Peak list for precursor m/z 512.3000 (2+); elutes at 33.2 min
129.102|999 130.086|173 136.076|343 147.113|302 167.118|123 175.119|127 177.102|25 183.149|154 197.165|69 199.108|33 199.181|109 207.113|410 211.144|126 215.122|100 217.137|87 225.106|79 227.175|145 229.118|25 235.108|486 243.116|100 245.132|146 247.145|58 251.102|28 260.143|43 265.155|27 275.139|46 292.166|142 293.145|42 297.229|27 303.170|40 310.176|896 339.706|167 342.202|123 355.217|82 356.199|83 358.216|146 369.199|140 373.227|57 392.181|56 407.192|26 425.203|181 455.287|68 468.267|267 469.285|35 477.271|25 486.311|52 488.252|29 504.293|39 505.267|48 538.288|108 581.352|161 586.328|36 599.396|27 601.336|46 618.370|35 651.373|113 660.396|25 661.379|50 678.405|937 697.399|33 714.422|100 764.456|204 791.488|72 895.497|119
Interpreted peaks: {"y1": 147.113, "y2": 310.176, "y3": 425.203, "y4": 538.288, "y5": 651.373, "y6": 764.456, "y7": 895.497, "b2": 260.143, "b3": 373.227, "b4": 486.311, "b5": 599.396, "b6": 714.422, "y1-H2O": 129.102, "y1-NH3": 130.086, "y2-H2O": 292.166, "y3-H2O": 407.192, "b2-NH3": 243.116, "b3-H2O": 355.217, "b3-NH3": 356.199, "b4-NH3": 469.285, "b6-NH3": 697.399, "internal LID": 342.202, "internal MLL": 358.216, "internal IDY": 392.181, "internal LLID": 455.287, "internal LIDY": 505.267, "imm. Y": 136.076}
Potential peptides:
1) KMLLIDYK 99%
Formula: C48H82N10O12S
Calculated monoisotopic mass: 1022.5834 Da
Precursor mass error: +2.0 ppm
Matched intensity: 51%
Cleavages seen: 7 of 7
Protein match: Plexin-A4 (PLXNA4, Q9HCM2)
Location: 116-123
Taxon: Homo sapiens
Stretches of unproven order: none

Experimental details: The sample was obtained from Homo sapiens. The peptide ions were fragmented by HCD.